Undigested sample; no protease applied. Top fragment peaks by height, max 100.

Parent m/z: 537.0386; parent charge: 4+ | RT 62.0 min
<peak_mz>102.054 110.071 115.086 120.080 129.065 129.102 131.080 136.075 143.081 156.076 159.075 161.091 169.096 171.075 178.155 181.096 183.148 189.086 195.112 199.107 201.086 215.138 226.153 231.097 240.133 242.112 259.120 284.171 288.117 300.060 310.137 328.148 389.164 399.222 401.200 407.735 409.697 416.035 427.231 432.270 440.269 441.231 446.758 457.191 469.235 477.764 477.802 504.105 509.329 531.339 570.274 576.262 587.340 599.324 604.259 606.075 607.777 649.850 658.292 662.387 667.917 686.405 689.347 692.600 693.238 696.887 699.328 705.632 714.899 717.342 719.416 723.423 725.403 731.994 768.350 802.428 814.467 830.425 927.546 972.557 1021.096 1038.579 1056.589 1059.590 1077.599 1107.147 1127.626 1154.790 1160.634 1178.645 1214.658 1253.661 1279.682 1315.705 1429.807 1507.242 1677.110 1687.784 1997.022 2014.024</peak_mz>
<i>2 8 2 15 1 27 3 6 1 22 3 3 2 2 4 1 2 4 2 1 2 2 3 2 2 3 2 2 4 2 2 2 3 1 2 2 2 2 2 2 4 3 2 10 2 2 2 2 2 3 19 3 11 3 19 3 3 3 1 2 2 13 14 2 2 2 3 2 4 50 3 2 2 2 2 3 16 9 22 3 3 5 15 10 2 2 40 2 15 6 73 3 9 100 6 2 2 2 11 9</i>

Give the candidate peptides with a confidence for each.
1. IPTEEFITSAELQVFRKH, probability 99%

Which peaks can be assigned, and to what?
102.054 -> immonium E; 110.071 -> immonium H; 120.080 -> immonium F; 131.080 -> int. SA-CO; 156.076 -> y1; 159.075 -> int. SA; 161.091 -> int. TS-CO; 171.075 -> int. TS-H2O; 181.096 -> int. PT-H2O; 183.148 -> a2; 189.086 -> int. TS; 199.107 -> int. PT; 201.086 -> int. AE; 215.138 -> int. IT; 231.097 -> int. TE; 284.171 -> y2; 288.117 -> int. SAE; 310.137 -> int. PTE-H2O; 328.148 -> int. PTE; 389.164 -> int. TSAE; 399.222 -> y6-NH3++; 401.200 -> int. SAEL; 407.735 -> y6++; 432.270 -> int. FRK; 440.269 -> y3; 441.231 -> b4; 457.191 -> int. PTEE; 531.339 -> int. VFRK; 570.274 -> b5; 587.340 -> y4; 599.324 -> y10-NH3++; 604.259 -> int. PTEEF; 649.850 -> y11-NH3++; 686.405 -> y5; 689.347 -> a6; 699.328 -> b6-H2O; 714.899 -> y12++; 717.342 -> b6; 802.428 -> a7; 814.467 -> y6; 830.425 -> b7; 927.546 -> y7; 1038.579 -> y8-H2O; 1056.589 -> y8; 1127.626 -> y9; 1214.658 -> y10; 1315.705 -> y11; 2014.024 -> y17-H2O

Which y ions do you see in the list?
y1, y2, y3, y4, y5, y6, y7, y8, y9, y10, y11 and y12.

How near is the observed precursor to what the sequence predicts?
That is an error of -0.6 ppm, since the calculated m/z is 537.0389.

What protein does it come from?
Bone morphogenetic protein 2 (BMP2, A5PJI9), residues 138 to 155; it is shared, with other genes numbering 1.

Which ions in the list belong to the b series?
b4, b5, b6 and b7.